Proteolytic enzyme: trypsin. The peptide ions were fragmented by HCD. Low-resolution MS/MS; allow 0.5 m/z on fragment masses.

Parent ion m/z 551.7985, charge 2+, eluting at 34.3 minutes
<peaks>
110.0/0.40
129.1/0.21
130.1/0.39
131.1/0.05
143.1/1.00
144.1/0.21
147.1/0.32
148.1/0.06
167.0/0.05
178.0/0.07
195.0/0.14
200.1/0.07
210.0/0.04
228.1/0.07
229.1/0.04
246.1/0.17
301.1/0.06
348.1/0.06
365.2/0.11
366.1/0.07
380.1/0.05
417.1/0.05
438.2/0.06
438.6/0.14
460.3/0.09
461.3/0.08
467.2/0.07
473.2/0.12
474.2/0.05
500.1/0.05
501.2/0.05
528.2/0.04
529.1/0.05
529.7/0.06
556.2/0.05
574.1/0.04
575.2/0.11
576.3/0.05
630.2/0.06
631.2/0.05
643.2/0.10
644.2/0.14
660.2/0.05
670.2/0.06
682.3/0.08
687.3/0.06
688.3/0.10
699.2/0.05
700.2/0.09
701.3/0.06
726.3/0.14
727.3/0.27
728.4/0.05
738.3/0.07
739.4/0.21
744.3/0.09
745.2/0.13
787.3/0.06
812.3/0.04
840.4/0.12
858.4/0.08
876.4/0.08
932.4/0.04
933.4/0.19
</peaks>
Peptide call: [Carbamidomethyl]-LGHYDTLVK (80%); else LGH[Carbamidomethyl]YDTLVK (5%)
Explained peaks for the first candidate: 110.0 [imm(H)], 129.1 [y_1-H2O], 130.1 [y_1-NH3], 143.1 [a_1], 147.1 [y_1], 200.1 [a_2], 246.1 [y_2], 365.2 [b_3], 438.2 [y_7++], 460.3 [y_4], 528.2 [b_4], 575.2 [y_5], 576.3 [y_5 isotope], 643.2 [b_5], 726.3 [b_6-H2O], 738.3 [y_6], 744.3 [b_6], 858.4 [y_7-NH3], 932.4 [y_8]